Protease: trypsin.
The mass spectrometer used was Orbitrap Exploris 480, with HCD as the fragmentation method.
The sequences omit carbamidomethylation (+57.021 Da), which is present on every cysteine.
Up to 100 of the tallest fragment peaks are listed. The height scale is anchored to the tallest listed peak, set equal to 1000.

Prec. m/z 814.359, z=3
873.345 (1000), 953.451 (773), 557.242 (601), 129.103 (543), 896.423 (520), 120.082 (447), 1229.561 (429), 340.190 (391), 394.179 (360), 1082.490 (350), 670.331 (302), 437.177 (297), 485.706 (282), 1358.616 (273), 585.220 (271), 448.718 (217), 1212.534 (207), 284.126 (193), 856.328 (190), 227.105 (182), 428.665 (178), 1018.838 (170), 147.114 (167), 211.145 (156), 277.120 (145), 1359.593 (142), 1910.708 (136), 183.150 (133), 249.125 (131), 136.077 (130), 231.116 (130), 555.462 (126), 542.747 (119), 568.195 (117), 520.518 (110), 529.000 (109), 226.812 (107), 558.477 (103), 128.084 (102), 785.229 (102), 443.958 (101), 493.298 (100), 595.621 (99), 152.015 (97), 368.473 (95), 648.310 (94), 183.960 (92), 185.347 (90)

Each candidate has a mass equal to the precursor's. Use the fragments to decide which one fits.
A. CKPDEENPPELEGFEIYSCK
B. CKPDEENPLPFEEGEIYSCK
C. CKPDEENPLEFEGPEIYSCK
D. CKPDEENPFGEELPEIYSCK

Choice C (CKPDEENPLEFEGPEIYSCK). A count of matched b and y ions gives 7 for A, 8 for B, 15 for C and 9 for D.

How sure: near certain
Matched peaks:
m/z 120.08: Imm-F
m/z 129.10: y1-H2O
m/z 136.08: Imm-Y
m/z 147.11: y1
m/z 183.15: internal PL-CO
m/z 211.15: internal PL
m/z 227.11: internal PE
m/z 249.13: internal EF-CO
m/z 277.12: internal EF
m/z 284.13: internal EGP
m/z 340.19: internal PLE
m/z 394.18: y3
m/z 428.67: b7-NH3²⁺
m/z 437.18: b7²⁺
m/z 448.72: y7²⁺
m/z 485.71: b8²⁺
m/z 557.24: y4
m/z 585.22: internal PDEEN
m/z 670.33: y5
m/z 856.33: b7-NH3
m/z 873.35: b7
m/z 896.42: y7
m/z 953.45: y8
m/z 1082.49: y9
m/z 1212.53: b10
m/z 1229.56: y10
m/z 1358.62: y11
m/z 1359.59: b11